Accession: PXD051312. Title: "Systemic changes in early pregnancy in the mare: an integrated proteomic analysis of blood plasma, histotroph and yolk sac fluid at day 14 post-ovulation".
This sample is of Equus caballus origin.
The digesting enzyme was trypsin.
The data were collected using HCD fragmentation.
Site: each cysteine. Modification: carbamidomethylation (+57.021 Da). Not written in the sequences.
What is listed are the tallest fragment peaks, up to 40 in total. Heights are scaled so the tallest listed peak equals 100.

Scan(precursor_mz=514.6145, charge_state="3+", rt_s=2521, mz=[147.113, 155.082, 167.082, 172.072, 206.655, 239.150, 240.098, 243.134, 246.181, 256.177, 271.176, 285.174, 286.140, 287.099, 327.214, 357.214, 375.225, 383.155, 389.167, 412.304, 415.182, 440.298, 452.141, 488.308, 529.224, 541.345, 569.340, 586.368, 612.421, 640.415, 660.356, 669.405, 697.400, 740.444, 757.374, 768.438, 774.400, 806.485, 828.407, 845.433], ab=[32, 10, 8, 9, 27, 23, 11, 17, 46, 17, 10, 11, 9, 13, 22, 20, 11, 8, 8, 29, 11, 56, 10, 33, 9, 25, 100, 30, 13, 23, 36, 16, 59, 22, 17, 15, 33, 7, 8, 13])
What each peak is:
ion	m/z
y_1	147.113
y_2	246.181
y_3	375.225
y_4	488.308
y_6	660.356
y_7	774.400
y_8	845.433
b_2	256.177
b_3	327.214
b_4	440.298
b_5	569.340
b_5++	285.174
b_6	697.400
b_7	768.438
y_3-H2O	357.214
y_7-NH3	757.374
y_8-NH3	828.407
b_2-NH3	239.150
a_4	412.304
a_5	541.345
a_6	669.405
a_7	740.444
NG internal	172.072
LE internal	243.134
GDL internal	286.140
NGD internal	287.099
GDLE internal	415.182
ID: VRALEQANGDLEVK
How sure: almost certain, 99%
Modified residues: none
Chemical formula: C65H112N20O23
Calculated monoisotopic mass: 1540.8209 Da
Precursor mass error: +0.5 ppm
Intensity explained: 80%
Cleavages seen: 11 of 13
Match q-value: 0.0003
Neutral mass: 1540.822 Da
Order not shown by the fragments: V1-R2, G9-D10